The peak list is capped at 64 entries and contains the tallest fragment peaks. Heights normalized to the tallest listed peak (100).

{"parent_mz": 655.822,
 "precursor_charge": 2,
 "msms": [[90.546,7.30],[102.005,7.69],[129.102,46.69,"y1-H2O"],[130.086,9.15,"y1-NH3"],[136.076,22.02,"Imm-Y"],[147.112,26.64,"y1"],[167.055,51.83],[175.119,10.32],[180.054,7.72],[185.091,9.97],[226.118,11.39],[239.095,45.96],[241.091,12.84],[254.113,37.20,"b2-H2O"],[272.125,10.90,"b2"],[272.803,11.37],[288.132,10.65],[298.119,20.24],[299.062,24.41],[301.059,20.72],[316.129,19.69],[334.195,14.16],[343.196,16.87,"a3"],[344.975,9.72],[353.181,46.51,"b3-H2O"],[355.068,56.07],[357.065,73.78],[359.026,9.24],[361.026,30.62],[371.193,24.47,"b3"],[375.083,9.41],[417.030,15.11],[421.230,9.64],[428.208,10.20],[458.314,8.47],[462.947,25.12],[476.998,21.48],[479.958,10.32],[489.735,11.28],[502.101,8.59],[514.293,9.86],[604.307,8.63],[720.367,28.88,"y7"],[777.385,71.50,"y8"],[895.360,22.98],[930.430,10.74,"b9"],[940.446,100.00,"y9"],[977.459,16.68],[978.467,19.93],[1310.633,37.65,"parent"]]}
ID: [Formyl]-DKVYGPGNAYAK
Certainty: moderate
Other contenders: DK[Formyl]VYGPGNAYAK (very weak)
The peaks do not settle the modification site.

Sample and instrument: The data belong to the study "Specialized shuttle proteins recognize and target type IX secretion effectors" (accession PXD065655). The sample under study is from Flavobacterium johnsoniae. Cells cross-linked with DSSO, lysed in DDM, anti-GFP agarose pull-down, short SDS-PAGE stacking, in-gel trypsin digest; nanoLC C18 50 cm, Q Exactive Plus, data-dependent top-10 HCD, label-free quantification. Experimental condition: strain: CJ1827 (streptomycin-resistant derivative of ATCC 17061); material: cell lysate; medium: Casitone Yeast Extract (CYE); extract: anti-GFP co-immunoprecipitation after DSSO cross-linking. Proteolysis was carried out with trypsin. For these measurements the instrument was Q Exactive Plus. The software merged each recognised isotope cluster into one peak at charge 1.